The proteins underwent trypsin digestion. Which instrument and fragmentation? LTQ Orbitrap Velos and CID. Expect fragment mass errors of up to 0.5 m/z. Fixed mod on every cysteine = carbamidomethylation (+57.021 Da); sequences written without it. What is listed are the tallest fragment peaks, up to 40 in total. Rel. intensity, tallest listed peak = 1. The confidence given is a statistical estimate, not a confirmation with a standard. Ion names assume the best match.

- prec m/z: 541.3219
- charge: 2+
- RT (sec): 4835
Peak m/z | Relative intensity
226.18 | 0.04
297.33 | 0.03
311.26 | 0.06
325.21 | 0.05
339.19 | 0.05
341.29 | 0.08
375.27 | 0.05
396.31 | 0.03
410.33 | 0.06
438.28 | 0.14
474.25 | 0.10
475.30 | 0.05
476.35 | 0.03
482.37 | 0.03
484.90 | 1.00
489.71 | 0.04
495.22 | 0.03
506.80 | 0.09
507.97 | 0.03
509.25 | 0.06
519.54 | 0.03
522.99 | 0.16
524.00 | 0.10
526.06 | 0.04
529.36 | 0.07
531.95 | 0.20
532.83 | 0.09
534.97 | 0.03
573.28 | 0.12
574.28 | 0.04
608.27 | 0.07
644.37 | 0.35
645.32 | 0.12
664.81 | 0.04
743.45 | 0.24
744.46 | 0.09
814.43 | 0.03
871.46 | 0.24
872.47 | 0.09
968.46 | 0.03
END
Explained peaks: a4 at 311.26; b4 at 339.19; y3 at 375.27; a5 at 410.33; b5 at 438.28; y4 at 474.25; y10 2+ at 484.90; b6 at 509.25; y5 at 573.28; y5 isotope at 574.28; b7 at 608.27; y6 at 644.37; y6 isotope at 645.32; y7 at 743.45; y7 isotope at 744.46; y8 at 814.43; y9 at 871.46; y9 isotope at 872.47; y10 at 968.46
Leading candidate: LPGAVAVVAER
Est. probability: 99%
Close rivals: none close
Mods: none | Precursor error: +0.1 ppm | Backbone bonds with an ion: 8 of 10 | Cleavage: one end was not made by the enzyme | Order not fixed by the main ion series: A9-R11